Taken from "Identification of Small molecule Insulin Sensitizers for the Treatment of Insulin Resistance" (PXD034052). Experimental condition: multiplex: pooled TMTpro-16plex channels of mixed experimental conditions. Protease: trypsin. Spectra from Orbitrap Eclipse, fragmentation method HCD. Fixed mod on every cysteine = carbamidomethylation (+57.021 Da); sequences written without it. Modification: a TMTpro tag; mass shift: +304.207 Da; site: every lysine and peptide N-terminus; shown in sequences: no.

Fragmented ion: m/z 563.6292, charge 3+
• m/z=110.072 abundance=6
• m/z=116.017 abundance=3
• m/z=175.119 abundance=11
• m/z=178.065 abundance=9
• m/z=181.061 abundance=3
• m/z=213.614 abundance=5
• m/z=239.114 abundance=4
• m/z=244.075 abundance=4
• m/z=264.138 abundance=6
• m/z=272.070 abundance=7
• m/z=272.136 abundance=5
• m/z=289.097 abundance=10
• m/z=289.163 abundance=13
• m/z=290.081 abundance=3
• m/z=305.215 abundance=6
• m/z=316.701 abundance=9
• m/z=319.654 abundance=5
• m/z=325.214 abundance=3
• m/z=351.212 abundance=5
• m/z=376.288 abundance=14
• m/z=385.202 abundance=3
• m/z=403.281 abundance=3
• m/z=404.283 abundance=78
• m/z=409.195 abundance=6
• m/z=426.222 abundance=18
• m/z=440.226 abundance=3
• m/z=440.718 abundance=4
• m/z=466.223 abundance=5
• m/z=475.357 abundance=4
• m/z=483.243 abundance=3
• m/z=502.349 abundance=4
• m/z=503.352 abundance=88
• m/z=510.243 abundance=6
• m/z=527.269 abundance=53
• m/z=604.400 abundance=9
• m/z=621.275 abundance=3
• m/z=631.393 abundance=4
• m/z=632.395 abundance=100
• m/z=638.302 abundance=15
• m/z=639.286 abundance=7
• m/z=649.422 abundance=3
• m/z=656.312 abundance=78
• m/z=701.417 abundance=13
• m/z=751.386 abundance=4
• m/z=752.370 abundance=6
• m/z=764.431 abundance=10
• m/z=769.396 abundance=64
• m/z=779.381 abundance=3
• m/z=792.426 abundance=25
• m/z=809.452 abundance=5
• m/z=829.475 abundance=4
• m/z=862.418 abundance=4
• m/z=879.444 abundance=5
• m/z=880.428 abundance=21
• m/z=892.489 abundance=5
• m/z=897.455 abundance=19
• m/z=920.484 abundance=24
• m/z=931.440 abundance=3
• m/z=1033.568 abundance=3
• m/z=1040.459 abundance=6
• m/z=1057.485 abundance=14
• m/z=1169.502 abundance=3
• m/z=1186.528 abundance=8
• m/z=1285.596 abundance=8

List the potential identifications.
VVECQLETHNR 99%

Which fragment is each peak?
- b3, 632.395
- b2, 503.352
- y5, 656.312
- b1, 404.283
- y6, 769.396
- y4, 527.269
- b4, 792.426
- b5, 920.484
- y7-NH3, 880.428
- y7, 897.455
- y3, 426.222
- y5-H2O, 638.302
- y8, 1057.485
- a1, 376.288
- y2, 289.163
- y1, 175.119
- internal CQ, 289.097
- a4, 764.431
- a3, 604.400
- y9, 1186.528
- y10, 1285.596
- internal EC-H2O, 272.070
- y5-NH3, 639.286
- tag ion, 305.215
- y3-NH3, 409.195
- y4-NH3, 510.243
- y8-NH3, 1040.459
- y4++, 264.138
- y6-NH3, 752.370
- immonium H, 110.072
- a5, 892.489
- y2-NH3, 272.136
- y7-H2O, 879.444
- y5-H2O++, 319.654
- y3++, 213.614
- a2, 475.357
- internal TH, 239.114
- y6-H2O, 751.386
- y7-NH3++, 440.718
- y9-NH3, 1169.502
- y6++, 385.202
- internal EC, 290.081
- b6, 1033.568
- y7-H2O++, 440.226